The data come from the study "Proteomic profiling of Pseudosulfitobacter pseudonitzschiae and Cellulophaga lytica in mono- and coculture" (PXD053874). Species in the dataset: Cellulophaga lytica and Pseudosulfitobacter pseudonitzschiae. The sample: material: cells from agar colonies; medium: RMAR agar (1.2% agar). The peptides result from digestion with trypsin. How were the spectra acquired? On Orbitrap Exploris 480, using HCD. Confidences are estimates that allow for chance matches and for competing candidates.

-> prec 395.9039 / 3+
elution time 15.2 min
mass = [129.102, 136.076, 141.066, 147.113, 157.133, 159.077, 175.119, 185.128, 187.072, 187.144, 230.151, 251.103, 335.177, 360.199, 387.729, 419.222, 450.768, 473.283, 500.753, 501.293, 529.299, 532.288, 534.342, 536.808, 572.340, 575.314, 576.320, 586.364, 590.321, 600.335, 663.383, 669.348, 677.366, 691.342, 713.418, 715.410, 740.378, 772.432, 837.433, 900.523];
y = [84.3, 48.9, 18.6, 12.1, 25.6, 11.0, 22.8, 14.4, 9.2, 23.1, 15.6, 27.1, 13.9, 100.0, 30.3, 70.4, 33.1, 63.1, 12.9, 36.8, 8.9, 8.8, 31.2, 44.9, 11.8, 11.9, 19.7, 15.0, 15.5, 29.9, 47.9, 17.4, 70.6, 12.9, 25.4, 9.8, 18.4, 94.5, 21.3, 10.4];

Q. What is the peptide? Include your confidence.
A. {"LATKGEILGQR": "99%"}

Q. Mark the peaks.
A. 157.133 = a2+; 159.077 = internal-GE-CO; 175.119 = y1+; 185.128 = b2+; 187.072 = internal-GE; 230.151 = internal-TK; 360.199 = y3+; 450.768 = y8++; 473.283 = y4+; 501.293 = y9++; 536.808 = y10++; 572.340 = a6+; 586.364 = y5+; 600.335 = b6+; 713.418 = b7+; 715.410 = y6+; 772.432 = y7+; 900.523 = y8+

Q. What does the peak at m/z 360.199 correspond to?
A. At m/z 360.199: y3+, corresponding to the last 3 residues (GQR), charge 1+.

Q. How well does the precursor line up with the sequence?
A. Using the theoretical m/z of 395.9032, one obtains an error of +1.8 ppm.

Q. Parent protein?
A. Transcriptional regulator, Crp/Fnr family (Celly_2046, F0RDV7, Cellulophaga lytica), residues 75 to 85.